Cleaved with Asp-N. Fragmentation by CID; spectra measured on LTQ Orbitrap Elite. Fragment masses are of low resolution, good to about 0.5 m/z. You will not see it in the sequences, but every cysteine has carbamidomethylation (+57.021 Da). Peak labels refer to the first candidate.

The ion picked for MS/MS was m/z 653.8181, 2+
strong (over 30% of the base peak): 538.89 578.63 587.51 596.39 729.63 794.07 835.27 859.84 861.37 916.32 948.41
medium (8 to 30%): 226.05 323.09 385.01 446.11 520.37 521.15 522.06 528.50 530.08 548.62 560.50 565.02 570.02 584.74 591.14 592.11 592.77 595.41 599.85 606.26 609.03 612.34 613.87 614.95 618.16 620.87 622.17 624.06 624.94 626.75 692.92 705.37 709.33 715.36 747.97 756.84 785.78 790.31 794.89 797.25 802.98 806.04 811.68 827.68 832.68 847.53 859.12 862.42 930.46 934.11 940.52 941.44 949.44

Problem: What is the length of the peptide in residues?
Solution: 11 amino acid residues.

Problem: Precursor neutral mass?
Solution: Take the m/z, subtract 1.00728, multiply what remains by 2, and you get 1305.622 Da.

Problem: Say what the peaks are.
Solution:
b4: 446.11
y9²⁺: 538.89
y10²⁺: 596.39
y6: 790.31
b7: 806.04
y7: 861.37
y7+i: 862.42
b8-H2O: 916.32
b8: 934.11
y8: 948.41
y8+i: 949.44

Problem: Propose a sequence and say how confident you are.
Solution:
* DDKSACEQILK (prob. 0.99)

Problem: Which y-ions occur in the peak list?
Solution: y6, y7, y8, y9 and y10.

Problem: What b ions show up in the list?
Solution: b4, b7 and b8.

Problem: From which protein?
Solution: Myosin-1 (myo1, Q9Y7Z8), residues 678 to 688.